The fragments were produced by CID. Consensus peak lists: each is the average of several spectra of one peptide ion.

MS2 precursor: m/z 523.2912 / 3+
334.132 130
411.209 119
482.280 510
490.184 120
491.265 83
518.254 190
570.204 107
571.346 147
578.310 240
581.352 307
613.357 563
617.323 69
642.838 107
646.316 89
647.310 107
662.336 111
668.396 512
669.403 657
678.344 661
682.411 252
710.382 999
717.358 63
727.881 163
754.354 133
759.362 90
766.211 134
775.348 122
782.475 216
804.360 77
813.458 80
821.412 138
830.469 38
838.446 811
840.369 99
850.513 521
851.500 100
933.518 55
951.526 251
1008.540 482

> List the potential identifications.
IVAEFGLQEVGHIR
Estimated probability: 99%
Next best: none

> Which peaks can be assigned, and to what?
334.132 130 internal EFG
411.209 119 y7-NH3++
482.280 510 y4
490.184 120 n/a
491.265 83 n/a
518.254 190 n/a
570.204 107 n/a
571.346 147 n/a
578.310 240 y10++
581.352 307 y5
613.357 563 n/a
617.323 69 b6
642.838 107 y11++
646.316 89 n/a
647.310 107 n/a
662.336 111 n/a
668.396 512 n/a
669.403 657 n/a
678.344 661 y12++
682.411 252 n/a
710.382 999 y6
717.358 63 n/a
727.881 163 y13++
754.354 133 n/a
759.362 90 n/a
766.211 134 n/a
775.348 122 n/a
782.475 216 n/a
804.360 77 n/a
813.458 80 n/a
821.412 138 y7-NH3
830.469 38 n/a
838.446 811 y7
840.369 99 n/a
850.513 521 n/a
851.500 100 n/a
933.518 55 y8-H2O
951.526 251 y8
1008.540 482 y9

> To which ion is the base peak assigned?
m/z 710.382 is due to y6, that is, the last 6 residues (EVGHIR), charge 1+.

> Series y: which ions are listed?
y4, y5, y6, y7, y8, y9, y10, y11, y12 and y13.

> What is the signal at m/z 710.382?
The ion at m/z 710.382 is y6, corresponding to the last 6 residues (EVGHIR), charge 1+.